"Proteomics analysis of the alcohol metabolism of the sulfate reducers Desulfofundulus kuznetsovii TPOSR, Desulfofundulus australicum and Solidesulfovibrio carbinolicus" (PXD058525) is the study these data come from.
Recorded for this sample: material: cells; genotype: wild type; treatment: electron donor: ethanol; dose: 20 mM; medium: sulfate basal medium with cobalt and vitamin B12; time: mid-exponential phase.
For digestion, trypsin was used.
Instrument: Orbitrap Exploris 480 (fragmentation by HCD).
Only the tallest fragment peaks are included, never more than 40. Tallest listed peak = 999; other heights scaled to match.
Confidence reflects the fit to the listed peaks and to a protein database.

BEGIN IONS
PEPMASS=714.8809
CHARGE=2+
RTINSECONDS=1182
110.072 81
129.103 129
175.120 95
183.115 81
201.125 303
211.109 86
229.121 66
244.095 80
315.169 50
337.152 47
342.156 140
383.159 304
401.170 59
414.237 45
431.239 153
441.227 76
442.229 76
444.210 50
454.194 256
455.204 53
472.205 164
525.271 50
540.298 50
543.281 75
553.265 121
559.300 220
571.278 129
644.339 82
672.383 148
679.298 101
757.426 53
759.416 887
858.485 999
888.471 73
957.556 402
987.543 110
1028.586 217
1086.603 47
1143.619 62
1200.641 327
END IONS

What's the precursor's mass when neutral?
With 1.00728 as the proton mass, (m/z − 1.00728) × 2 = 1427.747 Da.

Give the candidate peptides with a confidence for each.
{"EVGDAVVSIQGQAR": 0.99}

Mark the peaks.
175.120 is y1+ | 201.125 is a2+ | 211.109 is b2-H2O+ | 229.121 is b2+ | 244.095 is int. GDA | 383.159 is b4-H2O+ | 401.170 is b4+ | 431.239 is y4+ | 444.210 is a5+ | 454.194 is b5-H2O+ | 472.205 is b5+ | 543.281 is a6+ | 553.265 is b6-H2O+ | 559.300 is y5+ | 571.278 is b6+ | 672.383 is y6+ | 759.416 is y7+ | 858.485 is y8+ | 957.556 is y9+ | 1028.586 is y10+ | 1143.619 is y11+ | 1200.641 is y12+
Looks chimeric with: FGHVVMLGPTNAGK, 2+, precursor 714.38. Ions: 342.156 is b3+ | 441.227 is b4+ | 540.298 is b5+ | 644.339 is y7+ | 757.426 is y8+ | 888.471 is y9+ | 1086.603 is y11+